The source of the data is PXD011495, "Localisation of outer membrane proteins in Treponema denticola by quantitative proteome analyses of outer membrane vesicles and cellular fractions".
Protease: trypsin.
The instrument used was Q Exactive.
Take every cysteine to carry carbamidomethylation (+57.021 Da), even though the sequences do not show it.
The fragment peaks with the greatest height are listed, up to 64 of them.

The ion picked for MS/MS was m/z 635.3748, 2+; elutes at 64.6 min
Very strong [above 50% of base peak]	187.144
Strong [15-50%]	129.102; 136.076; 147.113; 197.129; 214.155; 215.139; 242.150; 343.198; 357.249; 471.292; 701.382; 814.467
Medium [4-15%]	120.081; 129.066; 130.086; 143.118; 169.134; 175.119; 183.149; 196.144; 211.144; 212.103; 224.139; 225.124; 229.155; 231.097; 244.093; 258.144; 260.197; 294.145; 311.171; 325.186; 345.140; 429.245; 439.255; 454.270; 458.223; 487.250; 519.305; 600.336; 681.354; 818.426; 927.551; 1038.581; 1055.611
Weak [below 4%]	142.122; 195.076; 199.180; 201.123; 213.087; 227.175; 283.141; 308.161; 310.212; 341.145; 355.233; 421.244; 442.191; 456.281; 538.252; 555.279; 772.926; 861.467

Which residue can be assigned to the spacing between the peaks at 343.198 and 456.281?
Taking the difference yields 113.083, in agreement with leucine or isoleucine (L/I), residue mass 113.084.

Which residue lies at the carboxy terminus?
K, lysine.

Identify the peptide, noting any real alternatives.
TLQIITENPIK
Confidence: 0.99
Also possible: n/a

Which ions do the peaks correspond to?
  129.102 y1-H2O
  130.086 y1-NH3
  147.113 y1
  183.149 int(PI-CO)
  187.144 a2
  197.129 b2-H2O
  199.180 int(II-CO)
  211.144 int(PI)
  212.103 int(NP)
  213.087 int(TE-H2O)
  214.155 int(LQ-CO)
  215.139 b2
  227.175 int(II)
  231.097 int(TE)
  242.150 int(LQ)
  244.093 int(EN)
  260.197 y2
  325.186 b3-H2O
  341.145 int(ENP)
  343.198 b3
  345.140 int(TEN)
  355.233 int(LQI)
  357.249 y3
  439.255 b4-NH3
  442.191 int(TENP)
  454.270 y4-NH3
  456.281 b4
  458.223 int(ITEN)
  471.292 y4
  519.305 y9-H2O²⁺
  600.336 y5
  701.382 y6
  814.467 y7
  927.551 y8
  1038.581 y9-NH3
  1055.611 y9

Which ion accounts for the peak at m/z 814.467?
Identity of m/z 814.467: y7 - the last 7 residues (ITENPIK), charge 1+.